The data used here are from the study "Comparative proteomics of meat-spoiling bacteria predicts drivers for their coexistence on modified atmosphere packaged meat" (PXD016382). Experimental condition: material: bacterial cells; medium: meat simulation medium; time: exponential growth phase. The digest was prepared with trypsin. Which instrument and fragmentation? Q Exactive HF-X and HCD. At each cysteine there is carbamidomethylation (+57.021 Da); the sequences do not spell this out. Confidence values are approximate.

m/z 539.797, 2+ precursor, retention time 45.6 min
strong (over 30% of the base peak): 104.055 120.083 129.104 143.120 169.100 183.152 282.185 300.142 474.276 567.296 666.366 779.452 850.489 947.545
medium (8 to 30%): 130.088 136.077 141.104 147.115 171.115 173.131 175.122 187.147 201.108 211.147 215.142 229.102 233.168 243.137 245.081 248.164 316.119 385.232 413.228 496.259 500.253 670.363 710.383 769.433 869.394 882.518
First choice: MPALVAAYSR
Match confidence: firm
Next best: n/a
PTMs: none | Formula: C48H79N13O13S | Calculated mass: 1077.5641 Da | Explained intensity: 65% | Bonds covered: 7 of 9 | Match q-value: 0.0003 | Protein match: Citrate synthase (citZ, A0A1D2KCE5) | Protein positions: 128-137 | Organism: Brochothrix thermosphacta | Order not shown by the fragments: A7-S9
Peak annotations: 104.055 immonium M; 136.077 immonium Y; 141.104 internal PA-CO; 143.120 internal VA-CO; 169.100 internal PA; 171.115 internal VA; 175.122 y1; 201.108 a2; 229.102 b2; 282.185 internal PAL; 300.142 b3; 385.232 a4; 413.228 b4; 474.276 y9(2+); 496.259 y4; 567.296 y5; 666.366 y6; 779.452 y7; 850.489 y8; 947.545 y9